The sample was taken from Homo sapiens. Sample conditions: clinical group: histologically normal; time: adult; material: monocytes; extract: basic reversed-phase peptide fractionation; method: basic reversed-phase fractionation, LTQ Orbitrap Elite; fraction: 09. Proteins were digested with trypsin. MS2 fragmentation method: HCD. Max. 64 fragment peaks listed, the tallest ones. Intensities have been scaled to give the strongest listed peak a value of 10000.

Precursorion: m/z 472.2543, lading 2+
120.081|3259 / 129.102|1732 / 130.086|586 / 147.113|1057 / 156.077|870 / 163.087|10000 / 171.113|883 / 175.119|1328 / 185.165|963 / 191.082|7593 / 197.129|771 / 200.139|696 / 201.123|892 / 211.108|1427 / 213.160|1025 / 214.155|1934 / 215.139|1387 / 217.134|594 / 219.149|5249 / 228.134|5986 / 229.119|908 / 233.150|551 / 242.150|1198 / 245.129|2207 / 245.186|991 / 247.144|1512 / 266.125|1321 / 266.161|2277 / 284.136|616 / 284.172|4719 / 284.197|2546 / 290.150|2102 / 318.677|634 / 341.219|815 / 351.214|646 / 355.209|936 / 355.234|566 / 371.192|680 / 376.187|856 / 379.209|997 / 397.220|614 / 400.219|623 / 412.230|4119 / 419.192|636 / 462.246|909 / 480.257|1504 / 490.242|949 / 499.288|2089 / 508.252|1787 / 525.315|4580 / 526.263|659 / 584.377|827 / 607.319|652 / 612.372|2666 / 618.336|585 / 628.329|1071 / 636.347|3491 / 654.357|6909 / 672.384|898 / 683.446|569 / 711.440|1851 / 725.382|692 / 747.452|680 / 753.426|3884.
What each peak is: 147.113 y(1) +K | 284.172 y(2) +H | 355.209 y(3) +A | 412.230 y(4) +G | 525.315 y(5) +I | 654.357 y(6) +E | 753.426 y(7) +V | 191.082 b(1) +(carb)-F | 290.150 b(2) +V | 419.192 b(3) +E | 129.102 y(1)-H2O | 130.086 y(1)-NH3 | 266.161 y(2)-H2O | 636.347 y(6)-H2O | 318.677 y(6)-H2O++ | 163.087 a(1) | 171.113 int(IG) | 201.123 int(VE-CO) | 211.108 int(VE-H2O) | 229.119 int(VE) | 242.150 int(IGA) | 266.125 int(GAH) | 371.192 int(EIGA) | 379.209 int(IGAH) | 120.081 imm. F
Possible peptides:
* (carb)-FVEIGAHK [99%]
Formula: C43H66N12O12
Theoretical neutral mass: 942.4923 Da
Bond coverage: 7 of 7
Protein: 1-phosphatidylinositol 4,5-bisphosphate phosphodiesterase gamma-2 (PLCG2, P16885)
Position in protein: 187-194
Protein's organism: Homo sapiens
Measured neutral mass: 942.494 Da
Stretches of unproven order: none